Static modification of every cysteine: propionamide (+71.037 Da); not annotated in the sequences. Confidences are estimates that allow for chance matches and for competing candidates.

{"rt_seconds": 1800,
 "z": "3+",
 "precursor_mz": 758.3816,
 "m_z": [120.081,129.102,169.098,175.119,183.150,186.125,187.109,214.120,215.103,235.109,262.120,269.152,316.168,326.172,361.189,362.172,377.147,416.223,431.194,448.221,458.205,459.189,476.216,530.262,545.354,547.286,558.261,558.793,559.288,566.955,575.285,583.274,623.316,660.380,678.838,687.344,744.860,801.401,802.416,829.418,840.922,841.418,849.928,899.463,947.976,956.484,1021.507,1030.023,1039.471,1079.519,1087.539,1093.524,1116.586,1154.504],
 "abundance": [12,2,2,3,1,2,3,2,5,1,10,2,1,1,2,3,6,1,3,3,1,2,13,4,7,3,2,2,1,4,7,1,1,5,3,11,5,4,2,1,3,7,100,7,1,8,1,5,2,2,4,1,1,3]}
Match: VDFNVPLDQEGNVADDTRIR
Chance of being right: 99%
Formula: C96H153N29O35
Calculated monoisotopic mass: 2272.1084 Da
Precursor mass error: +6.4 ppm
Intensity explained: 89%
Bonds covered: 13 of 19
Protein match: Phosphoglycerate kinase (pgk, A0A1M6C497)
Neutral mass: 2272.123 Da
Stretches of unproven order: G11-D15, T17-I19
Annotation:
  120.081 imm(F)
  175.119 y1
  186.125 int. NV-CO
  187.109 a2
  214.120 int. NV
  215.103 b2
  262.120 int. FN
  326.172 int. PLD
  361.189 int. FNV
  362.172 b3
  377.147 int. DFN
  448.221 a4
  458.205 b4-H2O
  459.189 b4-NH3
  476.216 b4
  545.354 y4
  547.286 a5
  558.261 b5-NH3
  558.793 y10++
  575.285 b5
  583.274 int. PLDQE
  623.316 y11++
  660.380 y5
  678.838 y12-NH3++
  687.344 y12++
  744.860 y13++
  801.401 y14++
  829.418 y7-NH3
  840.922 y15-H2O++
  841.418 y15-NH3++
  849.928 y15++
  899.463 y16++
  947.976 y17-NH3++
  956.484 y17++
  1021.507 y18-NH3++
  1030.023 y18++
  1087.539 y19++
  1116.586 y10

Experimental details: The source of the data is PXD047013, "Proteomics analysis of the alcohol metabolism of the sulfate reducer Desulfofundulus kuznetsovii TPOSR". The sample was sourced from Desulfofundulus sp. TPOSR. The protein sample was treated with trypsin for digestion. These are HCD spectra acquired on Orbitrap Exploris 480.